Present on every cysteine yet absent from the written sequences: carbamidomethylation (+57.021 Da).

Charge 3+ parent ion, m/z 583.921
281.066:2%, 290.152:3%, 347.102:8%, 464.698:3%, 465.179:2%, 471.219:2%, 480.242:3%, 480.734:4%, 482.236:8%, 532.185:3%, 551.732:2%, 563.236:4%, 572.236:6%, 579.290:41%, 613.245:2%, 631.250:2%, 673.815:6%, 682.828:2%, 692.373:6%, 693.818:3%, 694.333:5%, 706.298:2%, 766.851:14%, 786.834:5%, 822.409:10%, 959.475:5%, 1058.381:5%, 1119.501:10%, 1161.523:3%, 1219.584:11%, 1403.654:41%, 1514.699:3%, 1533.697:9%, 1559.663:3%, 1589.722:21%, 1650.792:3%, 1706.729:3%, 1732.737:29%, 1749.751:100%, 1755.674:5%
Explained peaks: {"y5++": 290.15, "b3": 347.10, "y8++": 480.24, "y4": 482.24, "b5": 532.19, "y5": 579.29, "b6-H2O": 613.25, "b6": 631.25, "y11++": 673.82, "y6": 692.37, "y12-NH3++": 693.82, "y13++": 766.85, "y8": 959.48, "b9": 1058.38, "y9": 1119.50, "y12": 1403.65, "y13-H2O": 1514.70, "y14": 1589.72, "precursor": 1749.75}
Top hit: CGEGQVCH(+15.99)NLPGSYR - tentative, 45%

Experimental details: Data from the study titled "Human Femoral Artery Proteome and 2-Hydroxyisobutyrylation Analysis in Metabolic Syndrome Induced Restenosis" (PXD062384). The sample was sourced from Homo sapiens. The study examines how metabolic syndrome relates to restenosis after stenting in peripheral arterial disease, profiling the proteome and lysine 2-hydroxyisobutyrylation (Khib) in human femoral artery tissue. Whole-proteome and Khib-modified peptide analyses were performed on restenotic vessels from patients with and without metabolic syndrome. For digestion, trypsin was used. The peptides were measured on timsTOF Pro. Charge deconvolution was applied to those fragments whose charge was readable.